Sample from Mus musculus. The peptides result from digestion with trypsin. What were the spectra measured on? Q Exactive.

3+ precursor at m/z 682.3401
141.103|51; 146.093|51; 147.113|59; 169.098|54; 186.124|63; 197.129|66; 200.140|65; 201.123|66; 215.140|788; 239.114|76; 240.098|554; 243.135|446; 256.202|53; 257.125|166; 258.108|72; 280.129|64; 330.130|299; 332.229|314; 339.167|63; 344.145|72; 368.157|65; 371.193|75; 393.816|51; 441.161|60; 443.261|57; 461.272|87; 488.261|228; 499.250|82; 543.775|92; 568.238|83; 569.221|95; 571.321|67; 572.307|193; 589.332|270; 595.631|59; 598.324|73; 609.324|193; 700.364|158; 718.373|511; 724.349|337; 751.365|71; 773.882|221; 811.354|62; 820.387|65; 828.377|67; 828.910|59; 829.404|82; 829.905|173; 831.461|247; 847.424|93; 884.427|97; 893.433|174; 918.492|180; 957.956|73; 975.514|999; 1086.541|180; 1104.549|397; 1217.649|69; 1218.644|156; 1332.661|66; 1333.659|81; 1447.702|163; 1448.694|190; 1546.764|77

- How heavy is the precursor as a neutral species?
  The calculation (m/z − 1.00728) × 3 returns 2043.998 Da.

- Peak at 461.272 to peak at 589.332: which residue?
  gap=128.060; residue=glutamine (Q); residue mass=128.059

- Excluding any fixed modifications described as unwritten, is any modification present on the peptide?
  Yes, the peptide has carbamidomethylation on K16.

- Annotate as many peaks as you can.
  y1 +K at 147.113 | y2 +K[Carbamidomethyl] at 332.229 | y3 +E at 461.272 | y4 +Q at 589.332 | y5 +E at 718.373 | y6 +L at 831.461 | y7 +S at 918.492 | y8 +G at 975.514 | y8++ at 488.261 | y9 +E at 1104.549 | y10 +L at 1217.649 | y10++ at 609.324 | y11 +D at 1332.661 | y12 +D at 1447.702 | y12++ at 724.349 | y13 +V at 1546.764 | y13++ at 773.882 | b2 +LE at 243.135 | b3 +Q at 371.193 | b4 +Q at 499.250 | b5 +V at 598.324 | b7 +DD at 828.377 | y3-H2O at 443.261 | y4-H2O at 571.321 | y4-NH3 at 572.307 | y5-H2O at 700.364 | y9-H2O at 1086.541 | y9-H2O++ at 543.775 | y14-H2O++ at 828.910 | y14-NH3++ at 829.404 | y15-NH3++ at 893.433 | y16-NH3++ at 957.956 | b7-NH3 at 811.354 | a2 at 215.140 | SL internal at 201.123 | EQ-H2O internal at 240.098 | QQ internal at 257.125 | EQ internal at 258.108 | VDD internal at 330.130 | DDL internal at 344.145 | y11 iso1 at 1333.659 | y12 iso1 at 1448.694

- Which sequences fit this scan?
  - LEQQVDDLEGSLEQEK[Carbamidomethyl]K (good, 85%)

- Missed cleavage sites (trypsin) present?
  Zero.

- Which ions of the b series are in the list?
  b2, b3, b4, b5 and b7.